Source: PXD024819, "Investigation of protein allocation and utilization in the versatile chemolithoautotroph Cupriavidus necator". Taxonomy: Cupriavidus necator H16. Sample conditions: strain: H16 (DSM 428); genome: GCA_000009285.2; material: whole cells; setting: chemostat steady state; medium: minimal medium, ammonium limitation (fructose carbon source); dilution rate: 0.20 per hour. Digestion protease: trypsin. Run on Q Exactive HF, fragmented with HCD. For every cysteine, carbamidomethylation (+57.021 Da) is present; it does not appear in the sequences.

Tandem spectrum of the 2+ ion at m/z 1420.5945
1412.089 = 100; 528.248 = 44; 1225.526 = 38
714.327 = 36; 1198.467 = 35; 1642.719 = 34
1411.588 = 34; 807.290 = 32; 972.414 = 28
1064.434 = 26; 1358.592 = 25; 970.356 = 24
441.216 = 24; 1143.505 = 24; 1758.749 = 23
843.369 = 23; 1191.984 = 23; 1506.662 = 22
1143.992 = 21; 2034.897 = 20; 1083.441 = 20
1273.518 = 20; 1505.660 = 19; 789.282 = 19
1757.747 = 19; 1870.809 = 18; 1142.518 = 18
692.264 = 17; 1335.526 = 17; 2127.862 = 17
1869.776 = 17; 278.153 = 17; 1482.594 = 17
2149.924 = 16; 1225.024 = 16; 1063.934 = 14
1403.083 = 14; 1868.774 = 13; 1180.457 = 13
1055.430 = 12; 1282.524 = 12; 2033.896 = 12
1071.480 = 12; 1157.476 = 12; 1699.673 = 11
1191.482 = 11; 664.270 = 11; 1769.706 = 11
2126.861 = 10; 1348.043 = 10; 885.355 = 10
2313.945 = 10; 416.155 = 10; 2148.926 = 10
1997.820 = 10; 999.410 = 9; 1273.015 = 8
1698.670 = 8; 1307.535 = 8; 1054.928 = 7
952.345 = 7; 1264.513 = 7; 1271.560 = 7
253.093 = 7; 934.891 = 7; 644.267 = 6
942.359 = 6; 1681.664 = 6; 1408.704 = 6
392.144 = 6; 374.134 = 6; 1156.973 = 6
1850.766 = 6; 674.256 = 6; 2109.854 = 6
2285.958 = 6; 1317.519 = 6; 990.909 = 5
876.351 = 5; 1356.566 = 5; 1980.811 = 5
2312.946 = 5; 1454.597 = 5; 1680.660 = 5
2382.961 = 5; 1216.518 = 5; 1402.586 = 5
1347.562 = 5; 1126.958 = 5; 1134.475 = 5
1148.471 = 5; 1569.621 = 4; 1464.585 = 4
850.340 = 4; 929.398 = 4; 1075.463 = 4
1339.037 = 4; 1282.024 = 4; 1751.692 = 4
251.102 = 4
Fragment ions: 251.102 -> internal-SY; 253.093 -> internal-HD; 278.153 -> y(2); 374.134 -> b(3)-H2O; 392.144 -> b(3); 416.155 -> internal-DYH; 441.216 -> y(3); 528.248 -> y(4); 664.270 -> a(5); 674.256 -> b(5)-H2O; 692.264 -> b(5); 714.327 -> y(5); 789.282 -> b(6)-H2O; 807.290 -> b(6); 843.369 -> y(6); 876.351 -> b(14)-H2O^2; 885.355 -> b(14)^2; 934.891 -> b(15)^2; 942.359 -> a(7); 952.345 -> b(7)-H2O; 970.356 -> b(7); 972.414 -> y(7); 999.410 -> b(16)^2; 1054.928 -> b(17)-H2O^2; 1055.430 -> b(17)-H2O^2 isotope; 1063.934 -> b(17)^2; 1064.434 -> b(17)^2 isotope; 1071.480 -> y(8); 1083.441 -> b(8); 1142.518 -> y(9); 1156.973 -> b(18)^2; 1157.476 -> b(18)^2 isotope; 1180.457 -> b(9)-H2O; 1191.482 -> b(19)-H2O^2; 1191.984 -> b(19)-H2O^2 isotope; 1198.467 -> b(9); 1216.518 -> y(19)-NH3^2; 1225.024 -> y(19)^2; 1225.526 -> y(19)^2 isotope; 1271.560 -> y(10); 1273.015 -> b(20)-H2O^2; 1273.518 -> b(20)-H2O^2 isotope; 1282.024 -> b(20)^2; 1282.524 -> b(20)^2 isotope; 1307.535 -> a(10); 1317.519 -> b(10)-H2O; 1335.526 -> b(10); 1358.592 -> y(11); 1411.588 -> p-H2O^2; 1412.089 -> p-NH3^2; 1454.597 -> a(11); 1464.585 -> b(11)-H2O; 1482.594 -> b(11); 1505.660 -> y(12); 1506.662 -> y(12) isotope; 1569.621 -> b(12); 1642.719 -> y(13); 1680.660 -> b(13)-H2O; 1681.664 -> b(13)-H2O isotope; 1698.670 -> b(13); 1699.673 -> b(13) isotope; 1751.692 -> b(14)-H2O; 1757.747 -> y(14); 1758.749 -> y(14) isotope; 1769.706 -> b(14); 1850.766 -> b(15)-H2O; 1868.774 -> b(15); 1869.776 -> b(15) isotope; 1997.820 -> b(16); 2033.896 -> y(16); 2034.897 -> y(16) isotope; 2126.861 -> b(17); 2127.862 -> b(17) isotope; 2148.926 -> y(17); 2149.924 -> y(17) isotope; 2312.946 -> b(18); 2313.945 -> b(18) isotope
Peptide candidates:
1) EFDYHDYLDHFSEAVEEWSYMK - 0.99
Modified residues: none
Calculated monoisotopic mass: 2839.1748 Da
Mass error: -0.1 ppm
Matched intensity: 87%
Backbone bonds with an ion: 17 of 21
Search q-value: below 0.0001
From protein: NAD-reducing hydrogenase HoxS subunit beta (hoxH, P22320)
Residues: 265-286
Order taken from the database: E1-D3, Y4-H5, M21-K22